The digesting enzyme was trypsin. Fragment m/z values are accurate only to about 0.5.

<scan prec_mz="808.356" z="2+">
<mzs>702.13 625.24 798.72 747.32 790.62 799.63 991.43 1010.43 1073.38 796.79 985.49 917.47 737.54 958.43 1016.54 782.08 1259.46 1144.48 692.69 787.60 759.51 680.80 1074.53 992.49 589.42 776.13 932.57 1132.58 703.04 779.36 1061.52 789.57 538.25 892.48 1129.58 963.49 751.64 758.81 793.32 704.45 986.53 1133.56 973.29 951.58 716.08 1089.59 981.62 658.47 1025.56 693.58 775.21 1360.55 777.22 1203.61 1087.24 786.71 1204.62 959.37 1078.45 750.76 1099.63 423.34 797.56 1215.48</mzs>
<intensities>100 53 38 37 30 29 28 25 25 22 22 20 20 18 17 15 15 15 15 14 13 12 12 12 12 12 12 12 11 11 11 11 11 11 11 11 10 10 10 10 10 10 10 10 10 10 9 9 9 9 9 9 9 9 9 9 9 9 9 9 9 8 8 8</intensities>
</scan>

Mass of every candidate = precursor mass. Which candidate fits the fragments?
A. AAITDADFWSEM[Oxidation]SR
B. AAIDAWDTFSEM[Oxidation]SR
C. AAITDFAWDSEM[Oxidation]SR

A
b and y ions matched in the spectrum: 12 for A, 7 for B and 9 for C.

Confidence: 0.99
Fragment matches:
m/z 538.25: y4
m/z 625.24: y5
m/z 680.80: y11^2
m/z 737.54: y12^2
m/z 793.32: y6-H2O
m/z 958.43: y7
m/z 959.37: y7+i
m/z 991.43: b9
m/z 992.49: b9+i
m/z 1073.38: y8
m/z 1074.53: y8+i
m/z 1078.45: b10
m/z 1144.48: y9
m/z 1259.46: y10
m/z 1360.55: y11